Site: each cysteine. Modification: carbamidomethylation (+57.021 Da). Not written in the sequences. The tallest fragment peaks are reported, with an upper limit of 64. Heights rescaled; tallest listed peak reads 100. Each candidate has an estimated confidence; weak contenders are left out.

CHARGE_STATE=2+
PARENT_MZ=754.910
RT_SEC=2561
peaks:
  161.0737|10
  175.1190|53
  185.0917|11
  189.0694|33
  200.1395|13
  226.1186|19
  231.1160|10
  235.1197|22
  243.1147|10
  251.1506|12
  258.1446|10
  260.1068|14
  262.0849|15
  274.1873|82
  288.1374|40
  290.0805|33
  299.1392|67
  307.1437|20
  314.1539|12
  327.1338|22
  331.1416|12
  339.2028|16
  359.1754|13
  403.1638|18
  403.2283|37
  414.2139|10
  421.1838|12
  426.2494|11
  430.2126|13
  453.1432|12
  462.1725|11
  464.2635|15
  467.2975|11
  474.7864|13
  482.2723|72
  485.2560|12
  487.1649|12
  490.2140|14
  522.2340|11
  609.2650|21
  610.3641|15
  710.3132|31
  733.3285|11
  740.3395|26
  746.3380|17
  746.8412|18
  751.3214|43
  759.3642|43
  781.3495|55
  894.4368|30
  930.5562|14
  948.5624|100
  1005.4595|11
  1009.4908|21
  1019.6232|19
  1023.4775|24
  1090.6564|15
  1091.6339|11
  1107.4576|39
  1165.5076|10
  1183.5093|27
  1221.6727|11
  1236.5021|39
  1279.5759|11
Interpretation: GMVMAAPGAIKPHTK (near certain, 98%)
Mods: none | Chemical formula: C66H113N19O17S2 | Calculated mass: 1507.8003 Da | Backbone bonds with an ion: 6 of 14 | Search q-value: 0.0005 | Protein match: Elongation factor Tu, apicoplast (tufA, D2WLI9) | Location: 209-223 | Measured neutral mass: 1507.805 Da
Marked peaks: 161.07: a2; 189.07: b2; 226.12: APG internal; 288.14: b3; 339.20: PGAI internal; 464.26: y4-H2O; 467.30: PGAIK internal; 474.79: y9++; 482.27: y4; 490.21: b5; 610.36: y5; 930.56: y9-H2O; 948.56: y9; 1221.67: y12

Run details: The peptides come from proteins digested with trypsin. Measurements were performed with Q Exactive as the instrument.